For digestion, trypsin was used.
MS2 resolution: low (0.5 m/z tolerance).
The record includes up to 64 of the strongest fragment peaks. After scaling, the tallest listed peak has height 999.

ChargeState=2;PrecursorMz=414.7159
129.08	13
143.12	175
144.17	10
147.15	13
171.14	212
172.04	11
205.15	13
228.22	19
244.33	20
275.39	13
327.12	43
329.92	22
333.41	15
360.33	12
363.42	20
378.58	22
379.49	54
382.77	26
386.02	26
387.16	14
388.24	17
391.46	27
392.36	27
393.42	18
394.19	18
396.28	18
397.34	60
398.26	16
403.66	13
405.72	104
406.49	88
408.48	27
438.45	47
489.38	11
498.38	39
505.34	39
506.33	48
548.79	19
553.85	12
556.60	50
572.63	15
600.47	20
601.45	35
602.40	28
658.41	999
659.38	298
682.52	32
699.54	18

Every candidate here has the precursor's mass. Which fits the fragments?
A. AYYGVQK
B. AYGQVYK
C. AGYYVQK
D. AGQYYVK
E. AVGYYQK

AVGYYQK, labeled E. Totals of matched b and y ions: 6 for A, 3 for B, 6 for C, 5 for D and 12 for E.

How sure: 99%
Explained peaks: y(3) 438.45, y(4) 601.45, y(5) 658.41, y(5)++ 329.92, y(6)++ 379.49, b(2) 171.14, b(4) 391.46, b(6) 682.52, a(2) 143.12, precursor-H2O++ 405.72, y(5) iso1 659.38